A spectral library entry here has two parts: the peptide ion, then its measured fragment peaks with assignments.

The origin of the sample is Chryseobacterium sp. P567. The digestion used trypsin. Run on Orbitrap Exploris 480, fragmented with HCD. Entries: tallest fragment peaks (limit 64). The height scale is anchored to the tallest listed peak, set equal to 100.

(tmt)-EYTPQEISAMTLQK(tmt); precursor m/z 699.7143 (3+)
110.071 9
115.086 15
120.081 9
136.075 12 Y immonium
162.091 11
183.112 6
187.144 7 internal-TL-CO
197.128 6 internal-TL-H2O
202.078 25
215.085 6 internal-MT-H2O
215.139 6 internal-TL
226.118 26 internal-PQ
230.170 36 whole tag
233.095 5 internal-MT
254.150 8
275.175 38
294.145 10
303.170 25
312.154 6
338.134 7
355.161 22 internal-PQE
359.213 5 b1
369.205 7
376.276 72 y1
383.193 6
424.722 11
447.313 17
466.234 7
473.329 5
480.234 5
480.732 7
486.324 5 y2-H2O
487.307 13 y2-NH3
489.242 26
489.358 5
504.334 68 y2
522.276 14 b2
535.253 11
546.381 7
580.297 9
587.325 5
589.300 6
595.329 6 a3
605.311 8 b3-H2O
617.418 30 y3
623.323 100 b3
675.424 5
701.446 5
718.465 35 y4
730.427 5
732.445 22
733.447 23
805.454 5
848.433 36 b5
849.507 11 y5
920.545 6 y6
932.561 6
933.570 8
949.481 7 a6
977.476 50 b6
1007.574 15 y7
1090.557 9 b7
1096.625 8
1177.590 6 b8
Certainty: 0.99

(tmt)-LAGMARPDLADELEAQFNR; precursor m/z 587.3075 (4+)
112.087 3 R-NH3 immonium
120.081 14 F immonium
136.076 10
155.081 4
158.092 3 y1-NH3
166.086 3
173.092 3
175.119 16 y1
183.076 5
200.103 7 internal-AQ
202.078 6
213.087 3 internal-PD
215.139 6 internal-EL-CO
230.170 12 whole tag
231.113 4
243.134 5 internal-EL
245.077 6 internal-DE
255.109 3
272.135 7 y2-NH3
273.643 3
277.118 3
289.162 8 y2
311.135 4
315.259 4 a1
343.254 7 b1
376.275 5
414.291 3 b2
415.249 5 b6²⁺
419.203 5 y3-NH3
436.230 27 y3
505.319 3
521.289 38 b8²⁺
531.336 4
547.262 10 y4-NH3
564.288 22 y4
577.831 18 b9²⁺
599.351 5
601.338 3
602.349 4 b4
603.309 6
613.349 17 b10²⁺
618.299 4 y5-NH3
621.863 4
634.870 4
635.325 46 y5
637.412 3
670.863 100 b11²⁺
721.387 26
726.379 3 b12-H2O²⁺
735.384 92 b12²⁺
746.357 9 y6-H2O
747.350 5
764.368 35 y6
777.928 9
791.925 17 b13²⁺
812.466 5 b6-NH3
813.465 5 b6-NH3 M+1
842.447 4
856.447 13 b14²⁺
877.451 5 y7
879.458 3
889.534 3
960.574 3
1183.597 3
Certainty: 0.99

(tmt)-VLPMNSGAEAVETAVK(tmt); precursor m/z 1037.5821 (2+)
110.071 12
115.288 11
173.150 5
202.078 49
230.170 63 whole tag
269.161 6
301.244 32 a1
328.256 7
329.238 96 b1
343.144 4 internal-PMN
376.276 49 y1
414.328 14 a2
442.323 100 b2
475.344 20 y2
494.282 4
546.380 18 y3
600.322 8
642.424 4 a4
647.428 22 y4
670.416 10 b4
687.278 4
721.410 5
758.317 6
776.471 26 y5
784.455 11 b5
816.931 5 y14²⁺
850.452 8
857.383 5
871.485 6 b6
873.467 7 y15²⁺
875.539 14 y6
919.476 4
928.515 5 b7
936.488 4
937.482 13
946.576 18 y7
973.003 11
986.429 4
999.551 5 b8
1010.532 6
1020.521 6
1028.579 7 precursor-H2O²⁺
1029.075 11 precursor-NH3²⁺
1029.564 10
1030.047 10
1075.616 10 y8
1128.592 14 b9
1146.662 5 y9
1199.626 12 b10
1203.676 10 y10
1290.711 12 y11
1298.698 8 b11
1404.757 10 y12
1427.736 6 b12
1528.793 5 b13
1535.795 5 y13
1599.826 7 b14
1614.832 5 y14-H2O
1632.847 51 y14
1698.898 6 b15
1745.931 13 y15
1916.030 4
1917.041 10
1920.053 9
Certainty: 0.99